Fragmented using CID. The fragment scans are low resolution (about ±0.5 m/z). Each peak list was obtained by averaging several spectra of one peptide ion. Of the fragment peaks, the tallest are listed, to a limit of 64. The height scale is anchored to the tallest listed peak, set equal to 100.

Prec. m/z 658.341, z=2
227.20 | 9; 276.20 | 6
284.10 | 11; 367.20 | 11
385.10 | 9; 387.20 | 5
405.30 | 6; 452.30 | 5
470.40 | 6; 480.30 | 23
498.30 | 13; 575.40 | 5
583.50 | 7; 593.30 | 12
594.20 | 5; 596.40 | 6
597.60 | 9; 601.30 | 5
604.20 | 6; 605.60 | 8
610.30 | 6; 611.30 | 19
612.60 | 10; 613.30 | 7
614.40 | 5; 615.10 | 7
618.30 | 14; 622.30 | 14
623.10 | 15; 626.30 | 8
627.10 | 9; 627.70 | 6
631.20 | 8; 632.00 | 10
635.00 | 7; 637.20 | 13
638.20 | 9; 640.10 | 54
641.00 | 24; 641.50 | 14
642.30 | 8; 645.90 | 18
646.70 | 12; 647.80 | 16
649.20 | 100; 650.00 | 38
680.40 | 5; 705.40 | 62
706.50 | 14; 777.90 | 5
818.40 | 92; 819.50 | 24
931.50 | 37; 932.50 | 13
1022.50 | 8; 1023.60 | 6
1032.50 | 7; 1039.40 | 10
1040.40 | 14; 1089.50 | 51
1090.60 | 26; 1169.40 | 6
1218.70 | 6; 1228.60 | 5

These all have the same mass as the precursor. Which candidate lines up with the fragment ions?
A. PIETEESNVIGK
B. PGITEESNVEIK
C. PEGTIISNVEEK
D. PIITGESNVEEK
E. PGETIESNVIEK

C. Per candidate, the matched b and y ions number 3 for A, 6 for B, 17 for C, 9 for D and 12 for E.

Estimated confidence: near certain
Peaks accounted for: 276.20 is y2, 405.30 is y3, 618.30 is y5, 705.40 is y6, 818.40 is y7, 931.50 is y8, 1032.50 is y9, 1089.50 is y10, 1218.70 is y11, 227.20 is b2, 284.10 is b3, 385.10 is b4, 498.30 is b5, 611.30 is b6, 1040.40 is b10, 387.20 is y3-H2O, 601.30 is y5-NH3, 367.20 is b4-H2O, 480.30 is b5-H2O, 593.30 is b6-H2O, 680.40 is b7-H2O, 1022.50 is b10-H2O, 649.20 is prec-H2O^2, 594.20 is b6-H2O isotope, 706.50 is y6 isotope, 819.50 is y7 isotope, 932.50 is y8 isotope, 1090.60 is y10 isotope